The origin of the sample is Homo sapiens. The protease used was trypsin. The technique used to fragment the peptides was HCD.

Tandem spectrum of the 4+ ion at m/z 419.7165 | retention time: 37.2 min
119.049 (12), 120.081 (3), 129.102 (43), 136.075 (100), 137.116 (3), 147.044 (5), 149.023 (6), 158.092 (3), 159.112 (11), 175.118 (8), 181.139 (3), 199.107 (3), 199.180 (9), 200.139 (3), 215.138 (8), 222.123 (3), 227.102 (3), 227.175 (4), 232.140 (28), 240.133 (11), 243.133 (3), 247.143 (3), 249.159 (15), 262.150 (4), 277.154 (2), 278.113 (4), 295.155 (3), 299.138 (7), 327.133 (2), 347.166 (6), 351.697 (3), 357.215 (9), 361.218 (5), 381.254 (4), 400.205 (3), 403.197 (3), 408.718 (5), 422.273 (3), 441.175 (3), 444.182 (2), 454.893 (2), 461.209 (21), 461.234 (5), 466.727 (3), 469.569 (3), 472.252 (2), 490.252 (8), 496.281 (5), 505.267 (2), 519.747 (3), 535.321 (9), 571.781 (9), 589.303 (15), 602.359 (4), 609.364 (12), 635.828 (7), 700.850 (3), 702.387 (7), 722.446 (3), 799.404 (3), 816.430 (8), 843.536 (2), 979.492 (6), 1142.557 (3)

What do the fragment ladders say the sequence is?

The precursor at m/z 419.7165, charge 4+, has a neutral mass of 1674.837 Da.

y series, C-terminal end first, starting from the mass of water plus a proton (19.018):
y1 175.118: +156.100 = R
y2 232.140: +57.022 = G
y3 347.166: +115.026 = D
y4 461.209: +114.043 = N
y5 589.303: +128.094 = K
y6 702.387: +113.084 = L/I
y7 816.430: +114.043 = N
y8 979.492: +163.062 = Y
y9 1142.557: +163.065 = Y
Last y ion to MH+: 533.29 = a stretch that the mass alone does not identify

So far the sequence reads [533.29 Da]YYNLKNDGR, with masses in place of the unread parts. Leu and Ile weigh the same, so both are written L.

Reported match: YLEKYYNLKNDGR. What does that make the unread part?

The gap of 533.29 is YLEK, calculated 533.285.
Total: 1674.837 Da calculated, 1674.837 Da from the precursor.

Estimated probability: 0.99
Ions assigned: y1 175.118, y2 232.140, y3 347.166, y4 461.209, y5 589.303, y5++ 295.155, y6 702.387, y6++ 351.697, y7 816.430, y7++ 408.718, y8 979.492, y8++ 490.252, y9 1142.557, y9++ 571.781, y10++ 635.828, b2 277.154, y1-NH3 158.092, y4-NH3 444.182, y7-NH3 799.404, y7-NH3++ 400.205, a2 249.159, int. LE-CO 215.138, int. LE 243.133, int. YN 278.113, int. YY-CO 299.138, int. YY 327.133, int. YYN 441.175, Y immonium 136.075